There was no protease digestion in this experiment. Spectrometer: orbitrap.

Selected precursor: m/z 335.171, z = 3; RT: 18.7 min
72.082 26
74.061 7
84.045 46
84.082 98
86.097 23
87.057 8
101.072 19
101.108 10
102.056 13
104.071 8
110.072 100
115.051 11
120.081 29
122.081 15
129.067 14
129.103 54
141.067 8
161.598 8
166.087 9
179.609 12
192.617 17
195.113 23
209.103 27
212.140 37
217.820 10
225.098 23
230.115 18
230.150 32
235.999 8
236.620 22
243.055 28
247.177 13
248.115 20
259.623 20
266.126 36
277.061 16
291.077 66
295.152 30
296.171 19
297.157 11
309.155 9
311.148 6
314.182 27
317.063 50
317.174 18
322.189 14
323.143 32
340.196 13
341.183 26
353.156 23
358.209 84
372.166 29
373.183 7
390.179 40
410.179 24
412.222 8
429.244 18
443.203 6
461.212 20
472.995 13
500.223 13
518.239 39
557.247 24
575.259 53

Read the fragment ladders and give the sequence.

With a charge of 3+, the precursor at m/z 335.171 amounts to 1002.491 Da as a neutral molecule.

y ladder (C-terminus first), start = water + proton (19.018):
y1 166.087: +147.069 = F
y3 390.179: +224.092 = a gap, perhaps H + S
y4 461.212: +71.033 = A
y5 518.239: +57.027 = G
y6 575.259: +57.020 = G
Final y -> MH+: 428.24 = a gap of unknown composition

In the b series, reading runs from the N-terminus and begins at a proton (1.007):
b2 230.150: +229.143 = a gap, perhaps K + T
b3 358.209: +128.059 = Q
b4 429.244: +71.035 = A

These steps get as far as {229.143}QAGGA{224.092}F, leaving the gaps open.

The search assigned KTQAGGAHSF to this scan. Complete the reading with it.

Gap 229.143 -> KT (229.143)
Gap 224.092 -> HS (224.091)
Calculated mass 1002.488 Da; observed 1002.491 Da.

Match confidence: 99%
What each peak is: y1 (166.087), y3 (390.179), y4 (461.212), y5 (518.239), y5 2+ (259.623), y6 (575.259), b2 (230.150), b3 (358.209), b3 2+ (179.609), b4 (429.244), y3-H2O (372.166), y4-H2O (443.203), y5-H2O (500.223), y6-H2O (557.247), b2-H2O (212.140), b3-H2O (340.196), b3-NH3 (341.183), b4-NH3 (412.222), a1 (101.108), internal GAH (266.126), internal GAHS (353.156), imm T (74.061), imm Q-NH3 (84.045), imm K-NH3 (84.082), imm Q (101.072), imm H (110.072), imm F (120.081)